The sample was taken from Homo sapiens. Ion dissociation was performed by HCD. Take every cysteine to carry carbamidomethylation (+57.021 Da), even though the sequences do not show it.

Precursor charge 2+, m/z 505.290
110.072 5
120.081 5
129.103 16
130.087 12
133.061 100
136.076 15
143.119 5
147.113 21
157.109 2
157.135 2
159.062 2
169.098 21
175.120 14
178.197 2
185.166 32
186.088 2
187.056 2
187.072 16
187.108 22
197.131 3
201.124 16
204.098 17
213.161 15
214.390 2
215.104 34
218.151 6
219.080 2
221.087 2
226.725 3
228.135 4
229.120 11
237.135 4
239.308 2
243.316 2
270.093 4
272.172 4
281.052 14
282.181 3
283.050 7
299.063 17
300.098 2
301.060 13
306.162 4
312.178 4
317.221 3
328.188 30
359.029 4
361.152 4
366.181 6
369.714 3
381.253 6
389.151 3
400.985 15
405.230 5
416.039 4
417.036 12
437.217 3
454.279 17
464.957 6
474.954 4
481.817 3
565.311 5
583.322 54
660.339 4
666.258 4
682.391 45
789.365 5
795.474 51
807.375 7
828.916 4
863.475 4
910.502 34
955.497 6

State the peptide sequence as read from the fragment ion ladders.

Precursor m/z 505.290 at 2+ works out to 1008.565 Da neutral mass.

y ladder (C-terminus first), start = water + proton (19.018):
y1 147.113: +128.095 = K
y2 218.151: +71.038 = A
y3 317.221: +99.070 = V
y4 454.279: +137.058 = H
y5 583.322: +129.043 = a mass that would fit E
y6 682.391: +99.069 = V
y7 795.474: +113.083 = L/I
y8 910.502: +115.028 = D
Subtracting the last y ion from MH+: 99.07 = V

Beginning at a proton (1.007), read the b ions from the N-terminus:
b2 215.104: +214.097 = a gap that could be D + V
b3 328.188: +113.084 = L/I

Putting the steps together: VDLV{129.043}HVAK. This is not a full sequence. L is written for L/I.

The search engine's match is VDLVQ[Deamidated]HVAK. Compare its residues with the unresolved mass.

The gap of 129.043 is Q[Deamidated], calculated 129.043.
The whole peptide comes to 1008.560 Da, against 1008.565 measured.

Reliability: secure
Ions assigned: 147.113 = y1+, 218.151 = y2+, 317.221 = y3+, 454.279 = y4+, 583.322 = y5+, 682.391 = y6+, 795.474 = y7+, 910.502 = y8+, 215.104 = b2+, 328.188 = b3+, 129.103 = y1-H2O+, 130.087 = y1-NH3+, 201.124 = y2-NH3+, 187.108 = a2+, 185.166 = int(LV-CO), 213.161 = int(LV), 229.120 = int(DL), 237.135 = int(HV), 366.181 = int(VQ[Deamidated]H), 437.217 = int(Q[Deamidated]HVA), 110.072 = Imm-H